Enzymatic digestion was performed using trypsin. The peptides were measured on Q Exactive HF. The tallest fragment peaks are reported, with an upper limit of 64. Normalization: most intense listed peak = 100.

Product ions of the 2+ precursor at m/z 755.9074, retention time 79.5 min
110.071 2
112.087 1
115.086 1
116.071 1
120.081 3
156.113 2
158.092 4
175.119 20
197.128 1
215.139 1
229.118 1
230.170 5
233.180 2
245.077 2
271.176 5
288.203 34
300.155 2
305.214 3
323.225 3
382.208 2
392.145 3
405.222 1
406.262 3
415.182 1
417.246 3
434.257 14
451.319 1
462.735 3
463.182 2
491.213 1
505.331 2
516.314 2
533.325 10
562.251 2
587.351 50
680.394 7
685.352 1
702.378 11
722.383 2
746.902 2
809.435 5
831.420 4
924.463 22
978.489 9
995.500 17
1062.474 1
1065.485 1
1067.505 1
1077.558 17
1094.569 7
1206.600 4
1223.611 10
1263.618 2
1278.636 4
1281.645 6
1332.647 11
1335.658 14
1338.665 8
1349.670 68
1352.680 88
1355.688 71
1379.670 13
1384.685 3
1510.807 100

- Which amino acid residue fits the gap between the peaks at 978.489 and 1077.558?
  The distance between the peaks is 99.069, which fits the residue mass of valine (V), 99.068.

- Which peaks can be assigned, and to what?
  y1 at 175.119; y2 at 288.203; y3 at 417.246; y4 at 516.314; y5 at 587.351; y6 at 702.378; y7 at 831.420; y8 at 978.489; y9 at 1077.558; b1 at 434.257; b2 at 533.325; b3 at 680.394; b4 at 809.435; b5 at 924.463; b6 at 995.500; b7 at 1094.569; b8 at 1223.611; y1-NH3 at 158.092; y2-NH3 at 271.176; y6-NH3 at 685.352; a1 at 406.262; a2 at 505.331; precursor-H2O++ at 746.902; precursor at 1510.807; int. AVE at 300.155; int. FED at 392.145; int. EDAV at 415.182; int. FEDA at 463.182; int. VFED at 491.213; imm(R-NH3) at 112.087; imm(F) at 120.081; intact tag at 305.214

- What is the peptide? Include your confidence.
  (tmtpro)-EVFEDAVEIR 0.99

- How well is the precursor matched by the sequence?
  Against the calculated m/z of 755.9073, the error is +0.2 ppm.

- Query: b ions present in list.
  b1, b2, b3, b4, b5, b6, b7 and b8.